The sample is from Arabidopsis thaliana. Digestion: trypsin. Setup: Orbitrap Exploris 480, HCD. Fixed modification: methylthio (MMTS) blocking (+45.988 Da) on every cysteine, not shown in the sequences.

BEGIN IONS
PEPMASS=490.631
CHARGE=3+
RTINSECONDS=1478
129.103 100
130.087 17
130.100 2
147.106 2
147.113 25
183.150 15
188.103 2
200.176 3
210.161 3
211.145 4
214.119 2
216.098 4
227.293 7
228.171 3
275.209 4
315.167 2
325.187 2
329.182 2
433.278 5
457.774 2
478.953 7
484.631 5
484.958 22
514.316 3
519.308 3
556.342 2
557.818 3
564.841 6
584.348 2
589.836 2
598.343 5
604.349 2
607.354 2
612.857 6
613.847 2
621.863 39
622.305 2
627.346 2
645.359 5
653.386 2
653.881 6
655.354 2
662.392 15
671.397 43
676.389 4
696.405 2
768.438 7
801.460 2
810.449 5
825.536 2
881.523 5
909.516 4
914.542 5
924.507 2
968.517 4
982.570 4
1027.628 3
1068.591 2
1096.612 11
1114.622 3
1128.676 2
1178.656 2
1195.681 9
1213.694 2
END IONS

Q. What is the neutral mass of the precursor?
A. The expression (m/z − 1.00728) × 3 evaluates to 1468.871 Da.

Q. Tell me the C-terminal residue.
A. Lysine [K].

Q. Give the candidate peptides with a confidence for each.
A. KVNTLIRPDGTKK, 0.99

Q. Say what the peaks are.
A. 147.113 = y1+, 275.209 = y2+, 433.278 = y4+, 645.359 = y6+, 801.460 = y7+, 914.542 = y8+, 457.774 = y8++, 1027.628 = y9+, 514.316 = y9++, 1128.676 = y10+, 564.841 = y10++, 621.863 = y11++, 671.397 = y12++, 228.171 = b2+, 556.342 = b5+, 825.536 = b7+, 519.308 = b9++, 1195.681 = b11+, 598.343 = b11++, 662.392 = b12++, 129.103 = y1-H2O+, 130.087 = y1-NH3+, 627.346 = y6-H2O+, 612.857 = y11-H2O++, 210.161 = b2-H2O+, 211.145 = b2-NH3+, 325.187 = b3-NH3+, 1178.656 = b11-NH3+, 589.836 = b11-NH3++, 653.386 = b12-H2O++, 653.881 = b12-NH3++, 200.176 = a2+, 484.631 = parent-H2O+++, 484.958 = parent-NH3+++, 188.103 = int. NT-CO, 214.119 = int. VN, 216.098 = int. NT, 315.167 = int. VNT, 329.182 = int. NTL